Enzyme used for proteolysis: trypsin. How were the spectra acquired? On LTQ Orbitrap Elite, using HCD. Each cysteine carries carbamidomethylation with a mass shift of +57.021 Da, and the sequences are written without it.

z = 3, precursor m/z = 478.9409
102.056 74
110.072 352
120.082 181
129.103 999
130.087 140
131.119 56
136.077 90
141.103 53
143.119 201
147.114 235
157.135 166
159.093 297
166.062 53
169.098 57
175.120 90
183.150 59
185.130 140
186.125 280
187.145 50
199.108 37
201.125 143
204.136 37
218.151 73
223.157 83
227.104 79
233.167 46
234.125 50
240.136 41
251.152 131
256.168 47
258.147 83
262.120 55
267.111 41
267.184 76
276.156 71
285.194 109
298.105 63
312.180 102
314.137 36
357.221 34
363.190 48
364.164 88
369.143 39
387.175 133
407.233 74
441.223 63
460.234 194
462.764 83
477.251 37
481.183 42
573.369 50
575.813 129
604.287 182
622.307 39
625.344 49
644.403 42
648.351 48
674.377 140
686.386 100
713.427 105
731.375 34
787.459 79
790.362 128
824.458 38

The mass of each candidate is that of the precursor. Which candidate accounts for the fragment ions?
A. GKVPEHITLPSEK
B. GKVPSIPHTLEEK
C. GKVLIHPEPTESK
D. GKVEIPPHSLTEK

Best fit: A

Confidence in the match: near certain
Peak labels: 129.103 (y1-H2O+) | 110.072 (imm(H)) | 186.125 (b2+) | 147.114 (y1+) | 130.087 (y1-NH3+) | 674.377 (y6+) | 575.813 (y10++) | 285.194 (b3+) | 364.164 (int PEH) | 462.764 (y8++) | 258.147 (y2-H2O+) | 787.459 (y7+) | 267.184 (b3-H2O+) | 102.056 (imm(E)) | 276.156 (y2+) | 169.098 (b2-NH3+) | 625.344 (y11++) | 648.351 (b6+) | 363.190 (y3+) | 477.251 (int PEHI) | 314.137 (int PSE)